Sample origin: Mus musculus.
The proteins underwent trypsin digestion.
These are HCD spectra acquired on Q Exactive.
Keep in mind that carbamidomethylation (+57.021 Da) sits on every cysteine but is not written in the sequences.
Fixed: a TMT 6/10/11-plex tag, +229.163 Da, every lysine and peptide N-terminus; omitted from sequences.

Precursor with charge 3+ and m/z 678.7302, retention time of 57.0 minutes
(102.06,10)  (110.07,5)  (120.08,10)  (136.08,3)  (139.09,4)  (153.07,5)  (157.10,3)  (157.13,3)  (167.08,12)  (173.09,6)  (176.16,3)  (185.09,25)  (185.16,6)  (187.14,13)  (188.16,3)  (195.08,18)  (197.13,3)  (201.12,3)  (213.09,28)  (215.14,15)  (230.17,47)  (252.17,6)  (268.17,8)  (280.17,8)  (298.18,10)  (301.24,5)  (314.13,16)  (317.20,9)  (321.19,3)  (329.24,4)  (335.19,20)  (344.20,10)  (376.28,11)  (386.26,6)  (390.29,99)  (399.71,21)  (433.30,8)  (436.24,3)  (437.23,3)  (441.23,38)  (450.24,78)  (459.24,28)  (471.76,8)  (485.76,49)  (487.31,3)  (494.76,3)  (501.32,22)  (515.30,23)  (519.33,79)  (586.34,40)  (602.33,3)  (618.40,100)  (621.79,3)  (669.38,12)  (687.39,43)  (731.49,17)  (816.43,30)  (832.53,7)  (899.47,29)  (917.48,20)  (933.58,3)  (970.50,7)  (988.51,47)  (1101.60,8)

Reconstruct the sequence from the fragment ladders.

Charge 3+ and m/z 678.7302 put the neutral mass of the precursor at 2033.169 Da.

y ions in order from the C-terminus, measured from water plus a proton (19.018):
y1 376.28: +357.26 = K(+229.16)
y2 519.33: +143.05 = E(+14.02)
y3 618.40: +99.07 = V
y4 731.49: +113.09 = L/I
y5 832.53: +101.04 = T
y6 933.58: +101.05 = T
MH+ minus the last y ion: 1100.60 = a gap, left open

b ladder, read from the N-terminal end, beginning with a proton (1.007):
b1 329.24: +328.23 = V with the terminal +229.16
b2 386.26: +57.02 = G
b3 515.30: +129.04 = E
b4 586.34: +71.04 = A
b5 687.39: +101.05 = T
b6 816.43: +129.04 = E
b7 917.48: +101.05 = T
b8 988.51: +71.03 = A
b9 1101.60: +113.09 = L/I

So the match is VGEATETALTTLVE(me)K, and its mass works out to 2033.166 Da. Telling L from I takes more than these masses.

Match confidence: 0.90
Annotation: y1 376.28, y2 519.33, y3 618.40, y4 731.49, y5 832.53, y6 933.58, b1 329.24, b2 386.26, b3 515.30, b4 586.34, b5 687.39, b6 816.43, b7 917.48, b8 988.51, b9 1101.60, y2-H2O 501.32, b5-H2O 669.38, b7-H2O 899.47, b8-H2O 970.50, a1 301.24, a3 487.31, internal AT 173.09, internal LT-CO 187.14, internal LT-H2O 197.13, internal LT 215.14, immonium E 102.06, whole tag 230.17